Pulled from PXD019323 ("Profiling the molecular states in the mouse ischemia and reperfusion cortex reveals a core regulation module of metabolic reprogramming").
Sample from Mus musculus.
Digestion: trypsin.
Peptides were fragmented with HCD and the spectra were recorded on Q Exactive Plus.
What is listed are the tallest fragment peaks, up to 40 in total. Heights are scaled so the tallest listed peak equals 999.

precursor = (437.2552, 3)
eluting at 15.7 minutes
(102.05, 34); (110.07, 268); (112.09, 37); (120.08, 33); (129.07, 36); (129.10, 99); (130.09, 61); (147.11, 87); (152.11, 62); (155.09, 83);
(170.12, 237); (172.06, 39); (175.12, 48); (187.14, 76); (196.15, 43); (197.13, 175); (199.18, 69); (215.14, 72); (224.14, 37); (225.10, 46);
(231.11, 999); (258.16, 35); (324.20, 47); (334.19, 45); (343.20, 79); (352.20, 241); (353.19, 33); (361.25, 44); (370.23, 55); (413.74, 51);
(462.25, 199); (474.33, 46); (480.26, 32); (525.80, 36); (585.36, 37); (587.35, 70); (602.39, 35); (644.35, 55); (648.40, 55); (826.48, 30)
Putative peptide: QLEISHQK(+86.04)LK (90%)
PTMs: hydroxyisobutyrylation on K8
Formula: C58H100N16O18
Theoretical neutral mass: 1308.7402 Da
Backbone bonds with an ion: 5 of 9
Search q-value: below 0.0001
Protein: Alpha-2-macroglobulin receptor-associated protein (Lrpap1, P55302)
Location: 300-309
Protein's organism: Mus musculus
Precursor neutral mass: 1308.744 Da
Order not fixed by the main ion series: Q1-I4, K8-L9
Matched peaks:
mz,ion
110.07,imm(H)
129.10,y1-H2O
147.11,y1
343.20,a3
130.09,y1-NH3
370.23,y5^2
413.74,y6^2
474.33,y3
224.14,b2-H2O
585.36,y4-NH3
525.80,y8-H2O^2
602.39,y4
102.05,imm(E)
353.19,b3-H2O
480.26,HQK(+86.04) internal
826.48,y6